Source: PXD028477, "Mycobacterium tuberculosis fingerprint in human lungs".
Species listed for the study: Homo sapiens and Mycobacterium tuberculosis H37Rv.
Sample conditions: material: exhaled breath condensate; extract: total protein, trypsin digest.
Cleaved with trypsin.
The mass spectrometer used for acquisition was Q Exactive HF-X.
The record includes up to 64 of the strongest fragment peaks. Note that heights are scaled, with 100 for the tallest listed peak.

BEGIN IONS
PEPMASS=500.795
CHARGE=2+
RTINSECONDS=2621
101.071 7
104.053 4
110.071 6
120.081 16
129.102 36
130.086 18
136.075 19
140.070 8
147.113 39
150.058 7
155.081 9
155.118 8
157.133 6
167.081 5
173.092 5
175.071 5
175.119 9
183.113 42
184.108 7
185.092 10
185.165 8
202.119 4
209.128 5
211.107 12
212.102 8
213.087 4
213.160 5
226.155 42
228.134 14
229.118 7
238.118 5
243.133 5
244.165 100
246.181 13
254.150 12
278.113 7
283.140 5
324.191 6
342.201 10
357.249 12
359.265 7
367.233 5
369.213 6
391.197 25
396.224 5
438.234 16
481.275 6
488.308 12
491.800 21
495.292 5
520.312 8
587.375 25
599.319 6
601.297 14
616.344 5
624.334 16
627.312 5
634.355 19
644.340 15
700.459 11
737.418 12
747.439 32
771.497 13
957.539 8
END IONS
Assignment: AT(-h2o)VLNYLPK (confidence 70%)
Measured neutral mass: 999.575 Da
Annotation:
  129.102 y1-H2O
  130.086 y1-NH3
  136.075 immonium Y
  147.113 y1
  155.081 b2
  155.118 int. T(-h2o)V-CO
  183.113 int. T(-h2o)V
  185.165 int. VL-CO
  213.160 int. VL
  226.155 a3
  228.134 int. LN
  244.165 y2
  254.150 b3
  278.113 int. NY
  357.249 y3
  367.233 b4
  391.197 int. LNY
  481.275 b5
  520.312 y4
  616.344 a6
  627.312 b6-NH3
  634.355 y5
  644.340 b6
  747.439 y6